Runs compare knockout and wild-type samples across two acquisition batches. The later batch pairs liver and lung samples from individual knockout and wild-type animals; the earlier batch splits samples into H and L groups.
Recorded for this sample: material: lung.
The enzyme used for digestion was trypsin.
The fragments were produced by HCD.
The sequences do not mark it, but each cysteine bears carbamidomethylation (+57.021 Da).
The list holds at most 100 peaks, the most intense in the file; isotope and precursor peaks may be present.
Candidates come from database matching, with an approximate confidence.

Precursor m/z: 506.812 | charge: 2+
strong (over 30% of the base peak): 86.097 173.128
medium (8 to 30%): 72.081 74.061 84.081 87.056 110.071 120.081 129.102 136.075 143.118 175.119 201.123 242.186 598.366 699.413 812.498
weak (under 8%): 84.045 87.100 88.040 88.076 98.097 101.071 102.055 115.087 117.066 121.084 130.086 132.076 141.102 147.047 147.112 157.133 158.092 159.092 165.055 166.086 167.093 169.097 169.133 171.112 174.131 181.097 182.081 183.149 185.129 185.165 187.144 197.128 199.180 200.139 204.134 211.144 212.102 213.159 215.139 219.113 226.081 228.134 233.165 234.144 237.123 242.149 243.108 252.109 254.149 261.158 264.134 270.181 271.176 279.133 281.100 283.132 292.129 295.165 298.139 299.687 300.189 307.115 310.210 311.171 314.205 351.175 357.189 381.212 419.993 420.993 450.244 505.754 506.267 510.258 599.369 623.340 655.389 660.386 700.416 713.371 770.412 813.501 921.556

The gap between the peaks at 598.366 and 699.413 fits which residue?
It works out to 101.047, which fits threonine (T) (residue mass 101.048).

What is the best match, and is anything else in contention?
SIITPNVLR
Reliability: very likely, 95%

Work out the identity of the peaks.
175.119 [y1]; 598.366 [y5]; 299.687 [y5 2+]; 699.413 [y6]; 812.498 [y7]; 201.123 [b2]; 314.205 [b3]; 158.092 [y1-NH3]; 271.176 [y2-NH3]; 173.128 [a2]; 185.165 [int(VL-CO)]; 187.144 [int(IT-CO)]; 197.128 [int(IT-H2O)]; 212.102 [int(PN)]; 213.159 [int(VL)]; 215.139 [int(IT)]; 311.171 [int(PNV)]; 72.081 [immonium V]; 74.061 [immonium T]; 86.097 [immonium L/I]; 87.056 [immonium N]; 87.100 [immonium L/I isotope]; 174.131 [a2 isotope]; 300.189 [y5 2+ isotope]; 599.369 [y5 isotope]; 700.416 [y6 isotope]; 813.501 [y7 isotope]